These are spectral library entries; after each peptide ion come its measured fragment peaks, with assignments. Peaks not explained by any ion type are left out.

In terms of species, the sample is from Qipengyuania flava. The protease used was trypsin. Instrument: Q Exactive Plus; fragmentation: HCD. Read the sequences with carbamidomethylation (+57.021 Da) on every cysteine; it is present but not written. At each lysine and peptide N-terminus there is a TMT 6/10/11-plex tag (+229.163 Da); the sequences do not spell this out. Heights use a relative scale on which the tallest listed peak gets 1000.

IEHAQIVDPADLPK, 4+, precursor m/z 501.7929
101.07 ... 101 (imm. Q), 102.06 ... 64 (imm. E), 110.07 ... 246 (imm. H), 141.10 ... 41 (int PA-CO)
169.10 ... 46 (int PA), 200.10 ... 42 (int AQ), 213.09 ... 38 (int DP), 230.17 ... 513 (whole tag)
237.17 ... 416 (y2^2), 284.12 ... 299 (int DPA), 305.18 ... 123 (b3^2), 315.26 ... 35 (a1)
340.70 ... 114 (b4^2), 343.25 ... 63 (b1), 376.27 ... 520 (y1), 399.15 ... 77 (int DPAD)
404.73 ... 826 (b5^2), 461.27 ... 292 (b6^2), 473.33 ... 1000 (y2), 510.81 ... 44 (b7^2)
559.80 ... 42 (b8-NH3^2), 568.32 ... 530 (b8^2), 609.35 ... 137 (b3), 680.39 ... 147 (b4)
701.44 ... 45 (y4), 709.88 ... 48 (b11^2), 808.45 ... 118 (b5), 921.53 ... 45 (b6)
1135.62 ... 84 (b8)
Certainty: confident

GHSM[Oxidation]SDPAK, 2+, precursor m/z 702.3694
230.17 ... 108 (whole tag), 287.19 ... 20 (b1), 376.28 ... 79 (y1), 396.25 ... 72 (a2)
424.25 ... 46 (b2), 483.28 ... 42 (a3), 511.28 ... 26 (b3), 544.36 ... 446 (y3)
670.37 ... 1000 (parent-CH4SO^2), 693.86 ... 25 (parent-NH3^2), 746.42 ... 17 (y5), 796.38 ... 245 (b6-CH4SO)
829.45 ... 23 (y6-CH4SO), 860.37 ... 100 (b6), 916.49 ... 23 (y7-CH4SO)
Certainty: confident

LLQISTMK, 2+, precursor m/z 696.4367
230.17 ... 1000 (whole tag), 315.26 ... 288 (a1), 343.25 ... 631 (b1), 376.27 ... 340 (y1)
428.34 ... 34 (a2), 456.34 ... 418 (b2), 507.32 ... 162 (y2), 556.40 ... 25 (a3)
584.40 ... 454 (b3), 608.36 ... 100 (y3), 687.43 ... 83 (parent-H2O^2), 687.92 ... 137 (parent-NH3^2)
784.51 ... 117 (b5), 808.48 ... 300 (y5), 919.52 ... 35 (y6-NH3), 936.54 ... 251 (y6)
1016.61 ... 66 (b7), 1049.62 ... 262 (y7)
Certainty: confident

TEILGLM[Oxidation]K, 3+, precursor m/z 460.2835
102.05 ... 32 (imm. E), 143.12 ... 267 (int LG-CO), 171.11 ... 87 (int LG), 230.17 ... 362 (whole tag)
262.16 ... 162 (y2^2), 286.70 ... 127 (y3-CH4SO^2), 318.70 ... 34 (y3^2), 331.22 ... 179 (b1)
376.27 ... 872 (y1), 432.27 ... 148 (a2), 523.31 ... 618 (y2), 545.35 ... 269 (a3)
572.40 ... 26 (y3-CH4SO), 573.34 ... 1000 (b3), 629.42 ... 347 (y4-CH4SO), 686.43 ... 320 (b4)
693.41 ... 128 (y4), 743.45 ... 870 (b5), 856.53 ... 73 (b6)
Certainty: confident